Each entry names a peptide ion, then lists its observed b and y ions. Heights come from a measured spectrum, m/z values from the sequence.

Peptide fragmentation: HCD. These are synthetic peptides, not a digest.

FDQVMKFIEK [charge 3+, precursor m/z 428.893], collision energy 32
  [147.113, 100] <y1>
  [263.103, 23] <b2>
  [276.155, 47] <y2>
  [389.239, 35] <y3>
  [391.161, 31] <b3>
  [398.225, 10] <y6²⁺>
  [447.760, 9] <y7²⁺>
  [490.230, 7] <b4>
  [536.308, 72] <y4>
  [569.302, 31] <y9²⁺>
  [664.403, 52] <y5>
  [749.365, 20] <b6>
  [795.443, 76] <y6>
  [894.512, 40] <y7>

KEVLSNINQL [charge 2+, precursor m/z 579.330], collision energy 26
  [132.102, 17] <y1>
  [258.145, 10] <b2>
  [260.160, 29] <y2>
  [336.190, 3] <b6²⁺>
  [357.213, 25] <b3>
  [374.203, 25] <y3>
  [392.732, 10] <b7²⁺>
  [449.753, 28] <b8²⁺>
  [470.297, 55] <b4>
  [487.287, 4] <y4>
  [513.783, 55] <b9²⁺>
  [557.329, 19] <b5>
  [601.330, 4] <y5>
  [671.372, 70] <b6>
  [688.362, 8] <y6>
  [784.456, 100] <b7>
  [801.446, 9] <y7>
  [898.499, 70] <b8>
  [900.515, 2] <y8>
  [1026.558, 30] <b9>

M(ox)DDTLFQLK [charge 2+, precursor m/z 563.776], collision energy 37
  [147.113, 59] <y1>
  [260.197, 82] <y2>
  [263.070, 43] <b2>
  [378.097, 22] <b3>
  [388.255, 36] <y3>
  [479.144, 15] <b4>
  [490.258, 9] <y8²⁺>
  [535.324, 100] <y4>
  [648.408, 38] <y5>
  [739.297, 2] <b6>
  [749.456, 36] <y6>
  [864.483, 23] <y7>
  [979.509, 14] <y8>

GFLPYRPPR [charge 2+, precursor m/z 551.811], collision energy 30
  [175.119, 30] <y1>
  [205.097, 88] <b2>
  [318.181, 30] <b3>
  [369.224, 50] <y3>
  [393.224, 100] <y6²⁺>
  [449.767, 44] <y7²⁺>
  [523.301, 6] <y8²⁺>
  [688.389, 5] <y5>
  [734.398, 42] <b6>
  [785.442, 84] <y6>
  [928.504, 12] <b8>

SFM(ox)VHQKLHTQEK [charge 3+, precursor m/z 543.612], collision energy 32
  [147.113, 19] <y1>
  [235.108, 32] <b2>
  [276.155, 10] <y2>
  [321.664, 16] <y5²⁺>
  [378.206, 6] <y6²⁺>
  [382.143, 19] <b3>
  [404.214, 10] <y3>
  [442.253, 6] <y7²⁺>
  [481.212, 3] <b4>
  [494.258, 6] <b8²⁺>
  [505.262, 29] <y4>
  [506.283, 13] <y8²⁺>
  [562.787, 6] <b9²⁺>
  [574.812, 74] <y9²⁺>
  [618.270, 6] <b5>
  [624.346, 55] <y10²⁺>
  [642.321, 35] <y5>
  [677.340, 3] <b11²⁺>
  [697.864, 100] <y11²⁺>
  [741.862, 10] <b12²⁺>
  [755.405, 16] <y6>
  [771.398, 10] <y12²⁺>
  [883.500, 13] <y7>
  [1011.558, 10] <y8>

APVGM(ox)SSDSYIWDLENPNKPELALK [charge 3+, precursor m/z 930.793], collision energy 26
  [147.113, 46] <y1>
  [169.097, 82] <b2>
  [260.197, 42] <y2>
  [268.166, 44] <b3>
  [325.187, 30] <b4>
  [331.234, 25] <y3>
  [444.318, 19] <y4>
  [472.222, 30] <b5>
  [505.306, 46] <y9²⁺>
  [559.254, 11] <b6>
  [562.327, 33] <y10²⁺>
  [626.848, 16] <y11²⁺>
  [646.286, 5] <b7>
  [670.413, 86] <y6>
  [683.390, 26] <y12²⁺>
  [740.904, 14] <y13²⁺>
  [761.313, 18] <b8>
  [798.508, 9] <y7>
  [833.944, 23] <y14²⁺>
  [848.345, 16] <b9>
  [890.486, 7] <y15²⁺>
  [912.551, 11] <y8>
  [972.017, 9] <y16²⁺>
  [1009.604, 100] <y9>
  [1011.409, 47] <b10>
  [1015.533, 16] <y17²⁺>
  [1073.047, 11] <y18²⁺>
  [1116.563, 19] <y19²⁺>
  [1123.647, 35] <y10>
  [1124.493, 72] <b11>
  [1160.079, 33] <y20²⁺>
  [1233.597, 11] <y21²⁺>
  [1252.690, 25] <y11>
  [1262.107, 54] <y22²⁺>
  [1266.092, 4] <b23²⁺>
  [1310.572, 11] <b12>
  [1311.641, 16] <y23²⁺>
  [1365.774, 14] <y12>
  [1425.599, 25] <b13>
  [1480.801, 14] <y13>
  [1538.683, 7] <b14>
  [1666.880, 12] <y14>
  [1781.769, 7] <b16>

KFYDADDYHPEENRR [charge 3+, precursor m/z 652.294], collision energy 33
  [175.119, 51] <y1>
  [223.135, 5] <y3²⁺>
  [276.171, 12] <b2>
  [287.656, 4] <y4²⁺>
  [331.220, 1] <y2>
  [400.704, 28] <y6²⁺>
  [439.234, 7] <b3>
  [445.263, 8] <y3>
  [469.234, 15] <y7²⁺>
  [550.765, 97] <y8²⁺>
  [554.261, 3] <b4>
  [574.306, 5] <y4>
  [608.279, 53] <y9²⁺>
  [665.792, 8] <y10²⁺>
  [701.311, 67] <y11²⁺>
  [703.348, 3] <y5>
  [758.824, 35] <y12²⁺>
  [800.401, 27] <y6>
  [840.356, 100] <y13²⁺>
  [855.352, 7] <b7>
  [913.890, 83] <y14²⁺>
  [1018.415, 3] <b8>

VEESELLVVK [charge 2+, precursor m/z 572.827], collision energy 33
  [147.113, 27] <y1>
  [229.118, 100] <b2>
  [246.181, 35] <y2>
  [345.250, 39] <y3>
  [358.161, 9] <b3>
  [394.250, 1] <y7²⁺>
  [445.193, 3] <b4>
  [458.334, 30] <y4>
  [571.418, 25] <y5>
  [574.235, 2] <b5>
  [687.320, 4] <b6>
  [700.460, 13] <y6>
  [787.492, 47] <y7>
  [800.404, 6] <b7>
  [916.535, 83] <y8>
  [1045.578, 35] <y9>

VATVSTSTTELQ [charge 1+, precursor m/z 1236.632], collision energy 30
  [147.076, 37] <y1>
  [171.113, 26] <b2>
  [260.160, 82] <y2>
  [272.160, 100] <b3>
  [371.229, 58] <b4>
  [389.203, 19] <y3>
  [458.261, 19] <b5>
  [490.251, 31] <y4>
  [559.309, 42] <b6>
  [591.298, 24] <y5>
  [646.341, 29] <b7>
  [678.330, 24] <y6>
  [779.378, 13] <y7>
  [848.436, 18] <b9>
  [866.410, 26] <y8>
  [977.479, 21] <b10>
  [1090.563, 13] <b11>

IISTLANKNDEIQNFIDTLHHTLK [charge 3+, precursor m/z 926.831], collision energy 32
  [147.113, 28] <y1>
  [227.175, 100] <b2>
  [314.207, 22] <b3>
  [361.245, 25] <y3>
  [498.303, 59] <y4>
  [528.339, 16] <b5>
  [539.306, 12] <y9²⁺>
  [600.317, 12] <b11²⁺>
  [612.840, 19] <y10²⁺>
  [635.362, 47] <y5>
  [748.446, 19] <y6>
  [777.910, 12] <b14²⁺>
  [849.494, 41] <y7>
  [851.444, 22] <b15²⁺>
  [964.521, 88] <y8>
  [965.499, 50] <b17²⁺>
  [1070.584, 16] <b10>
  [1077.605, 72] <y9>
  [1090.558, 19] <y18²⁺>
  [1126.077, 22] <y19²⁺>
  [1182.619, 22] <y20²⁺>
  [1199.627, 50] <b11>
  [1276.659, 25] <y22²⁺>
  [1338.716, 34] <y11>
  [1554.812, 19] <b14>

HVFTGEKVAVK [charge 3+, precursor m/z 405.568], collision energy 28
  [147.113, 97] <y1>
  [159.113, 3] <y3²⁺>
  [208.647, 3] <y4²⁺>
  [237.135, 100] <b2>
  [246.181, 35] <y2>
  [272.694, 16] <y5²⁺>
  [317.218, 41] <y3>
  [337.216, 3] <y6²⁺>
  [365.727, 9] <y7²⁺>
  [384.203, 26] <b3>
  [416.287, 63] <y4>
  [449.743, 46] <b8²⁺>
  [485.261, 92] <b9²⁺>
  [489.785, 47] <y9²⁺>
  [534.795, 21] <b10²⁺>
  [539.319, 28] <y10²⁺>
  [542.272, 35] <b5>
  [544.382, 28] <y5>
  [671.315, 78] <b6>
  [673.424, 9] <y6>
  [730.446, 28] <y7>
  [799.410, 23] <b7>
  [831.493, 26] <y8>
  [898.478, 5] <b8>
  [969.515, 8] <b9>
  [978.562, 4] <y9>